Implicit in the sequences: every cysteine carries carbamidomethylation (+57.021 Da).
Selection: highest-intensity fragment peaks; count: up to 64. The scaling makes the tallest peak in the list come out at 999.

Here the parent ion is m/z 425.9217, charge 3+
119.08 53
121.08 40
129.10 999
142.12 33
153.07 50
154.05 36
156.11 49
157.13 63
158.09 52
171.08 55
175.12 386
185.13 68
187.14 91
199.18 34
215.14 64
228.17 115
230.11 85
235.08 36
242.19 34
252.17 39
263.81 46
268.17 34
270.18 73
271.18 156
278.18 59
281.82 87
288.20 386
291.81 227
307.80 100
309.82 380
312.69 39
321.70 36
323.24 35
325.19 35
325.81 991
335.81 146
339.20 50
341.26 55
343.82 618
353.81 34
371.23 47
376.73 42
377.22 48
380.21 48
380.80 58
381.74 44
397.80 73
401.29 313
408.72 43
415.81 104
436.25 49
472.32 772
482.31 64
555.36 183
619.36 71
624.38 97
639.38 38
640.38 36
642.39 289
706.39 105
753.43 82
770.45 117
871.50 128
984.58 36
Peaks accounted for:
ion	m/z
y1 +R	175.12
y2 +I	288.20
y3 +I	401.29
y4 +A	472.32
y5 +M(+15.99)	619.36
y6 +S	706.39
b2 +VK	228.17
b3 +L	341.26
y1-NH3	158.09
y2-NH3	271.18
y5-CH4SO	555.36
y6-CH4SO	642.39
y7-CH4SO	770.45
y7-H2O^2	408.72
y8-CH4SO	871.50
y9-CH4SO	984.58
b3-H2O	323.24
b6-H2O	639.38
Sequence: VKLTQSM(+15.99)AIIR, 99%
Mods: oxidation on M7 | Elemental formula: C55H102N16O16S | Calculated mass: 1274.7380 Da | Intensity explained: 37% | Backbone bonds with an ion: 8 of 10 | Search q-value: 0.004 | Protein match: Glutathione S-transferase class-mu 26 kDa isozyme (P08515) | Position in protein: 63-73 | Species: Schistosoma japonicum | Residues the ladder does not order: V1-K2, T4-Q5

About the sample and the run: Sample origin: Homo sapiens. Sample conditions: strain: HEK293T; material: cells; genotype: HA-AKT1 overexpression; time: 48 h post transfection; extract: HA immunoprecipitation, AKT1 gel band. The proteins had been digested by trypsin. Fragmentation: HCD; instrument: Orbitrap Fusion Lumos.